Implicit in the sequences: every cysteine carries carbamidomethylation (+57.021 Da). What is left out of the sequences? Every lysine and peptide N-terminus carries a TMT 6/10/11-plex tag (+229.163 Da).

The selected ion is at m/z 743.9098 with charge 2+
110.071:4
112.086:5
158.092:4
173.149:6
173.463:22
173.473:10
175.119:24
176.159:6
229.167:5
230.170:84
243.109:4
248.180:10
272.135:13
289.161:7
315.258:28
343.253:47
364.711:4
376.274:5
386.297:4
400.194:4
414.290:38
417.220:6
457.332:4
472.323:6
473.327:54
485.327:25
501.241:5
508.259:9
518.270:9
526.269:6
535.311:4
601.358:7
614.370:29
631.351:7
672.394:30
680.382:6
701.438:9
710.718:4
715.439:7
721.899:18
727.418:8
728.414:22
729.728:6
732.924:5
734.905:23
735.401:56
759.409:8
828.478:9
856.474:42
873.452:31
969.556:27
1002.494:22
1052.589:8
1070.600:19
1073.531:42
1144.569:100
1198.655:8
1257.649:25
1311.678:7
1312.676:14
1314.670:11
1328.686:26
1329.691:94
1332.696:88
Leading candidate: LAAENQLTQNR
Conf.: secure, 99%
Mods: only the fixed ones
Calculated mass: 1485.8102 Da
Mass error: -3.5 ppm
Intensity explained: 60%
Bond coverage: 10 of 10
Organism: Chaetomium thermophilum
Residues the ladder does not order: none
Ion assignments:
imm R-NH3 112.086
y1-NH3 158.092
y1 175.119
cleaved tag 230.170
internal NQ 243.109
y2-NH3 272.135
y2 289.161
a1 315.258
b1 343.253
a2 386.297
y3-NH3 400.194
b2 414.290
y3 417.220
a3 457.332
b3 485.327
y4-NH3 501.241
y4 518.270
b4 614.370
y5 631.351
b5 728.414
p-H2O^2 734.905
p-NH3^2 735.401
y6 759.409
a6 828.478
b6 856.474
y7 873.452
b7 969.556
y8 1002.494
b8-H2O 1052.589
b8 1070.600
y9 1073.531
y10 1144.569
b9 1198.655

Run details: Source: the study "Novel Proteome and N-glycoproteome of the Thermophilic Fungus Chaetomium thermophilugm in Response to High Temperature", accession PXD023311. The origin of the sample is Thermochaetoides thermophila. Sample conditions: strain: CGMCC 3.17990; material: mycelium; medium: CCM medium; time: 3 days growth; temperature: 30, 50 and 55 °C mixed in one TMT set; fraction: 3. The digest was prepared with trypsin. Instrument: Q Exactive Plus, HCD.